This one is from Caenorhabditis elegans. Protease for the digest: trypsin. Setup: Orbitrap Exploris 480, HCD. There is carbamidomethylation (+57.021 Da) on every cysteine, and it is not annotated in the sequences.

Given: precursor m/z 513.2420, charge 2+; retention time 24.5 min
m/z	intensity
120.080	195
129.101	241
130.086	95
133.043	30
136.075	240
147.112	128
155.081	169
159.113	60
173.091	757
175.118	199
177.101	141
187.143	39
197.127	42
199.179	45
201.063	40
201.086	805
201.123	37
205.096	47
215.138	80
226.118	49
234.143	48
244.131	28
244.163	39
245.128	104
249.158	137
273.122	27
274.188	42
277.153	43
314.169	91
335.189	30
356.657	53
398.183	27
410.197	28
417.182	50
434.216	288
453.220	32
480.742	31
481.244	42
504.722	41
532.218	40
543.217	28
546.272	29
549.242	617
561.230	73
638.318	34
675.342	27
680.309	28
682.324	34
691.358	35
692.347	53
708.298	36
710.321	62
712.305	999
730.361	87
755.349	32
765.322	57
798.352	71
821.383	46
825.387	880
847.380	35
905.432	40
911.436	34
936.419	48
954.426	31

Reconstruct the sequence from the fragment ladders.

Precursor (2+) at m/z 513.2420: neutral mass 1024.469 Da.

y series, C-terminal end first, starting from the mass of water plus a proton (19.018):
y1 175.118: +156.100 = R
y2 274.188: +99.070 = V
y3 434.216: +160.028 = C(+57.02)
y4 549.242: +115.026 = D
y5 712.305: +163.063 = Y
y6 825.387: +113.082 = L/I
y7 954.426: +129.039 = E
From the last y ion to the whole peptide (MH+): 71.05 = A

b ladder (N-terminus first), start = proton (1.007):
b2 201.086: +200.079 = possibly A + E (order not shown)
b3 314.169: +113.083 = L/I

The assignment is AELYDCVR, and calculation gives its mass as 1024.465 Da. The ladders do not distinguish L from I.

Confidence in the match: 99%
Peak labels: 175.118 (y1), 274.188 (y2), 434.216 (y3), 549.242 (y4), 712.305 (y5), 356.657 (y5 2+), 825.387 (y6), 954.426 (y7), 201.086 (b2), 314.169 (b3), 532.218 (y4-NH3), 936.419 (y7-H2O), 173.091 (a2), 504.722 (precursor-NH3 2+), 249.158 (int. LY-CO), 277.153 (int. LY), 133.043 (imm(C(cam))), 136.075 (imm(Y))